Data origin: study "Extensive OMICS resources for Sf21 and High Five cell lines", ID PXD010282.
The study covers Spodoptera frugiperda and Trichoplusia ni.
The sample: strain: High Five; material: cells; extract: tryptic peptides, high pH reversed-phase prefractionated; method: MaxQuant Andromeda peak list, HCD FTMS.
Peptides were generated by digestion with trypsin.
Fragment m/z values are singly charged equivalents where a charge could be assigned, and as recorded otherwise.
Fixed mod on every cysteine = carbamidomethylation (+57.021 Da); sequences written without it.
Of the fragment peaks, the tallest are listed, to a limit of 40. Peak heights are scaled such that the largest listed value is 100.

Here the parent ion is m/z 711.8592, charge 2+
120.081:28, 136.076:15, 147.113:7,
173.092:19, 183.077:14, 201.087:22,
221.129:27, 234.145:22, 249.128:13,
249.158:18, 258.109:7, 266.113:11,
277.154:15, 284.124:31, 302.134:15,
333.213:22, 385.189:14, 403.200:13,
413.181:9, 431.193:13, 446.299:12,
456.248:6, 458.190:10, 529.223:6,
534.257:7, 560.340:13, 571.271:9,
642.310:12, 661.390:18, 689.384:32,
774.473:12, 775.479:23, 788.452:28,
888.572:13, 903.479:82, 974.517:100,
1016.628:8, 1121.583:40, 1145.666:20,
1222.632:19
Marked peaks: y1 +K 147.11; y2 +S 234.15; y3 +V 333.21; y4 +I 446.30; y5 +N 560.34; y6 +E 689.38; y7 +V 788.45; y8 +D 903.48; y9 +A 974.52; y10 +F 1121.58; y11 +T 1222.63; b2 +EA 201.09; b3 +T 302.13; b2-H2O 183.08; b3-H2O 284.12; b4-H2O 431.19; a2 173.09; internal VENI 456.25; internal DVEN 458.19; imm(F) 120.08
Best candidate: EATFADVENIVSK (very high, 99%)
Modifications: none; Elemental formula: C62H99N15O23; Calculated mass: 1421.7038 Da; Matched intensity: 66%; Backbone bonds with an ion: 11 of 12; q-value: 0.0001; From protein: Glycogen debranching enzyme (LOC113495376, A0A7E5VNL0); Residues: 244-256; Observed mass: 1421.704 Da; Residues the ladder does not order: E1-A2